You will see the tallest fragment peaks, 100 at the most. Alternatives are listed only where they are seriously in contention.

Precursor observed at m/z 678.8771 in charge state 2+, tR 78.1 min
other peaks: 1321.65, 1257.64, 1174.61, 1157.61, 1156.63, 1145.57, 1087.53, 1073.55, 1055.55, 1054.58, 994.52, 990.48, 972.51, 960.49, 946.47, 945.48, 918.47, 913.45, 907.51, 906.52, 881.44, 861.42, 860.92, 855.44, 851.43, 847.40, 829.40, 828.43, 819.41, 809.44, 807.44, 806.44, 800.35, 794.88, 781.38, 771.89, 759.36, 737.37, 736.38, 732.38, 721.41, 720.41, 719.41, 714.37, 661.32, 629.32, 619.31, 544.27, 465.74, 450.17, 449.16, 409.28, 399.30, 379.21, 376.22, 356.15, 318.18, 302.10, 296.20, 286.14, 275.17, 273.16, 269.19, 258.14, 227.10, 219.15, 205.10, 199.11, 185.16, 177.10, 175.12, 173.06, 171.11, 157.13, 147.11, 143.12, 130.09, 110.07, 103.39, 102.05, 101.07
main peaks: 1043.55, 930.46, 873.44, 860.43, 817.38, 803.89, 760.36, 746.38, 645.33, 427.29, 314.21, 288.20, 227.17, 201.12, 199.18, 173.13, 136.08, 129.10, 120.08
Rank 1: SLLIIGDQNDIR
Reliability: confident, 99%
Mods: none | Calculated mass: 1355.7409 Da | Error: -0.9 ppm | Intensity explained: 51% | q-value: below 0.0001 | Measured neutral mass: 1355.740 Da | Order taken from the database: S1-L2, Q8-D10
Annotated peaks: 817.38 -> y7, 930.46 -> y8, 314.21 -> b3, 201.12 -> b2, 1043.55 -> y9, 173.13 -> a2, 199.18 -> internal LL-CO, 288.20 -> y2, 427.29 -> b4, 760.36 -> y6, 645.33 -> y5, 227.17 -> internal LL, 175.12 -> y1, 1156.63 -> y10, 399.30 -> a4, 465.74 -> y8^2+, 143.12 -> internal IG-CO, 173.06 -> internal GD, 286.14 -> internal IGD, 171.11 -> internal IG, 101.07 -> imm(Q), 296.20 -> b3-H2O, 409.28 -> b4-H2O, 800.35 -> y7-NH3
Another precursor seems to contribute: FGILDGLM(ox)TTVHSTTATQK, charge 3, m/z 679.68; its peaks: 147.11 -> y1, 205.10 -> b2, 275.17 -> y2, 318.18 -> b3, 376.22 -> y3, 736.38 -> y7, 873.44 -> y8, 972.51 -> y9, 1073.55 -> y10, 1174.61 -> y11

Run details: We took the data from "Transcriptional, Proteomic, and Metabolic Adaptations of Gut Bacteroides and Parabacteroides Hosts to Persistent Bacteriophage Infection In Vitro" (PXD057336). The enzyme used for digestion was trypsin. The instrument in this experiment was Orbitrap Exploris 480; ions were fragmented by HCD.